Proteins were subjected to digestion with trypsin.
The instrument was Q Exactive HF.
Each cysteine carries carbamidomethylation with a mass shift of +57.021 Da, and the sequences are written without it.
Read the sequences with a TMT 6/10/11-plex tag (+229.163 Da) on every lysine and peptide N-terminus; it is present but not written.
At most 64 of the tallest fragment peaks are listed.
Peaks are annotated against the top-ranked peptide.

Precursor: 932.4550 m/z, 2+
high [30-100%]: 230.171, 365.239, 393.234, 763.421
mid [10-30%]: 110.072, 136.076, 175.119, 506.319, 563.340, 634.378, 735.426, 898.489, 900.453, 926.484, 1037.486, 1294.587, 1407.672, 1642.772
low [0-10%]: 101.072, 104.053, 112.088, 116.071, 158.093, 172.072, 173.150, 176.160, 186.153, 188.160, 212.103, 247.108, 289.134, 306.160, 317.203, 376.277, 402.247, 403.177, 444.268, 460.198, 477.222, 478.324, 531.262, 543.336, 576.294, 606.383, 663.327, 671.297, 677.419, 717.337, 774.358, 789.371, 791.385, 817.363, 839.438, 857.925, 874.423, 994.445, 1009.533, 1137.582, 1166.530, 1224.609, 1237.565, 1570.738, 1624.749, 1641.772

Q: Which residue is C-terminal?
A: Arginine [R].

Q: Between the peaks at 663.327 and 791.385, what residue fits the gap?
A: A gap of 128.058 fits glutamine (Q), residue mass 128.059.

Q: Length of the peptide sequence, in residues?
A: 14 residues long.

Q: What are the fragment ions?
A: 175.119 (y1 +R) | 306.160 (y2 +M) | 477.222 (y4 +GN) | 576.294 (y5 +V) | 663.327 (y6 +S) | 791.385 (y7 +Q) | 393.234 (b1 +Y) | 506.319 (b2 +L) | 563.340 (b3 +G) | 634.378 (b4 +A) | 763.421 (b5 +E) | 926.484 (b6 +Y) | 158.093 (y1-NH3) | 289.134 (y2-NH3) | 403.177 (y3-NH3) | 460.198 (y4-NH3) | 774.358 (y7-NH3) | 874.423 (y8-CH4SO) | 1037.486 (y9-CH4SO) | 1166.530 (y10-CH4SO) | 1237.565 (y11-CH4SO) | 1294.587 (y12-CH4SO) | 1407.672 (y13-CH4SO) | 1137.582 (b8-CH4SO) | 1224.609 (b9-CH4SO) | 365.239 (a1) | 478.324 (a2) | 606.383 (a4) | 735.426 (a5) | 898.489 (a6) | 900.453 (p-CH4SO 2+) | 172.072 (int. GN) | 101.072 (imm. Q) | 104.053 (imm. M) | 112.088 (imm. R-NH3) | 136.076 (imm. Y) | 230.171 (cleaved tag)

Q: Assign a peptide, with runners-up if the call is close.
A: YLGAEYM(+15.99)QSVGNMR (confident, 99%)

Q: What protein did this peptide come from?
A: Serotransferrin (Tf, Q921I1), residues 668 to 681.

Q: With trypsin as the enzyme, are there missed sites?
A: None present.

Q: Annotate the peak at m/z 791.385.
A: m/z 791.385 is y7: the last 7 residues (QSVGNMR), charge 1+.